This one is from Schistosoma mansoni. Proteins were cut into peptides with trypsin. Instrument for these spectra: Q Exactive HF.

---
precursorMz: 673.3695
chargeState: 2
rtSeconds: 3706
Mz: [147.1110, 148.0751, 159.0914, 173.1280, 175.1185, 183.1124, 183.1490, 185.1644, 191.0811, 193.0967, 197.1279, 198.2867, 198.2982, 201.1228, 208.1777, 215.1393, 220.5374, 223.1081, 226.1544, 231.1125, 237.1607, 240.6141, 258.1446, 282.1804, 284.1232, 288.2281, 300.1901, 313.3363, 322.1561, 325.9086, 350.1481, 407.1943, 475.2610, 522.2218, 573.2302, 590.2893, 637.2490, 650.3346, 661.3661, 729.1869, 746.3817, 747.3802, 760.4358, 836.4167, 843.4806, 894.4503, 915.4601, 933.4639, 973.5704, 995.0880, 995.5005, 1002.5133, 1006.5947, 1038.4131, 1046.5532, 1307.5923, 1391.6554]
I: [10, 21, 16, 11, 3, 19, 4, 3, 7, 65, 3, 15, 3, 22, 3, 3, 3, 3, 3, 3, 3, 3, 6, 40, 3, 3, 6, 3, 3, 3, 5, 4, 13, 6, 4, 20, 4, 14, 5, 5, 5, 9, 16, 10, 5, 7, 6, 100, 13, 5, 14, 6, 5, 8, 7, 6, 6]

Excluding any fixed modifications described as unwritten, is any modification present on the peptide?
The answer is no.

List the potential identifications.
VTVLPWSSDLTK
Conf.: 99%
Also possible: nothing close

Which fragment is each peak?
y1 = 147.1110, immonium W = 159.0914, a2 = 173.1280, b2-H2O = 183.1124, int. LT-H2O = 197.1279, b2 = 201.1228, int. LT = 215.1393, b3-H2O = 282.1804, b3 = 300.1901, int. PWSSD = 573.2302, y6 = 650.3346, y7 = 836.4167, y8-H2O = 915.4601, y8 = 933.4639, y9 = 1046.5532